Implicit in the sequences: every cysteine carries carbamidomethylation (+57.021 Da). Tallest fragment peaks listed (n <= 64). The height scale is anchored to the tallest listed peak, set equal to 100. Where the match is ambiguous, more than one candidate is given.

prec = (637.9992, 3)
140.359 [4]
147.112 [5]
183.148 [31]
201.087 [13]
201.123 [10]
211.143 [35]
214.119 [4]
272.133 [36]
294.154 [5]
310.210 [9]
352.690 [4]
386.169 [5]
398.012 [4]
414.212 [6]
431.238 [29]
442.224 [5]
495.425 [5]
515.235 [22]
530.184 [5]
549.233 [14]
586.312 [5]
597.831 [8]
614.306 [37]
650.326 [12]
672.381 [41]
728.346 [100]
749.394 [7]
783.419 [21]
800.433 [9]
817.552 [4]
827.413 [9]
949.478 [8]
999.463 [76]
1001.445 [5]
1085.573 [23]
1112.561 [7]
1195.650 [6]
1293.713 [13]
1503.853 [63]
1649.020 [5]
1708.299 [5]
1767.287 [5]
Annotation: 147.112 is y1, 214.119 is internal VN, 272.133 is b2, 386.169 is internal NVGD, 414.212 is b7(2+), 431.238 is y3, 515.235 is b4, 586.312 is a5, 614.306 is b5, 672.381 is y6, 728.346 is b6, 783.419 is y7-NH3, 800.433 is y7, 827.413 is b7, 999.463 is b9, 1085.573 is y10, 1112.561 is b10
What it could be:
- RN[+0.9840]GWVNVGDLQGAIHFK, very high
Chemical formula: C86H130N26O24
Intensity explained: 60%
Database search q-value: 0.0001
Source protein: Serine/threonine-protein kinase mig-15 (mig-15, Q23356)
Neutral mass: 1910.976 Da
Stretches of unproven order: R1-N2, G3-W4, G8-D9, G12-I14, H15-F16

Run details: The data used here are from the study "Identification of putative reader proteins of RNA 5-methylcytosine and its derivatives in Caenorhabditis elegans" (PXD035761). organism=Caenorhabditis elegans. The digest was prepared with trypsin. These spectra were measured on Q Exactive. The software merged each recognised isotope cluster into one peak at charge 1.